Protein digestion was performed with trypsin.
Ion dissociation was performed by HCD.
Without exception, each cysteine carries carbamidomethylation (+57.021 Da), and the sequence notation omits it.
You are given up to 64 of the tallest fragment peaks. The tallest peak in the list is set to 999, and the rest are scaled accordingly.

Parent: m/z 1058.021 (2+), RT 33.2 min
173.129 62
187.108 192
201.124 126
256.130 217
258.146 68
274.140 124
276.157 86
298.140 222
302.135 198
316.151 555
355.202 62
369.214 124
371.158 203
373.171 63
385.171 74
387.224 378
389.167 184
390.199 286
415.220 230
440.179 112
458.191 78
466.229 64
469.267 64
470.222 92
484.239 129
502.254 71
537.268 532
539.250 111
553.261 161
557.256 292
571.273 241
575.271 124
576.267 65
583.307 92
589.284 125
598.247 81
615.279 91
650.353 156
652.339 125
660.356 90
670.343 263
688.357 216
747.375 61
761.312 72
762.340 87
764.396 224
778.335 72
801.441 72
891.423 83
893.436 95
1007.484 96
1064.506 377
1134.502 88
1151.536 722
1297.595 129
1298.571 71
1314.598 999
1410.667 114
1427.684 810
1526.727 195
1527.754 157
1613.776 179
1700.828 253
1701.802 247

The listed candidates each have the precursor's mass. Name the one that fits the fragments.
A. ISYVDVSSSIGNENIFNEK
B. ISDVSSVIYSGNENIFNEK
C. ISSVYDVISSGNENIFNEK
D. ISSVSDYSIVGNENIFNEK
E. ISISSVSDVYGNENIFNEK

It's B: ISDVSSVIYSGNENIFNEK.

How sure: firm
Fragment annotation: 1314.598 (y11), 1427.684 (y12), 1151.536 (y10), 316.151 (b3), 537.268 (y4), 387.224 (a4), 1064.506 (y9), 390.199 (y3), 670.343 (b7-H2O), 1700.828 (y15), 571.273 (b6-H2O), 415.220 (b4), 764.396 (y6), 298.140 (b3-H2O), 256.130 (VSS-H2O internal), 688.357 (b7), 302.135 (SDV internal), 187.108 (VS internal), 389.167 (SDVS internal), 1613.776 (y14), 650.353 (y5), 484.239 (b5-H2O), 201.124 (b2), 589.284 (b6), 274.140 (VSS internal), 1410.667 (y12-NH3), 1007.484 (y8), 893.436 (y7), 660.356 (a7), 1134.502 (y10-NH3), 276.157 (y2), 801.441 (b8), 502.254 (b5), 258.146 (y2-H2O), 576.267 (y10²⁺), 373.171 (y3-NH3), 173.129 (a2), 747.375 (y6-NH3)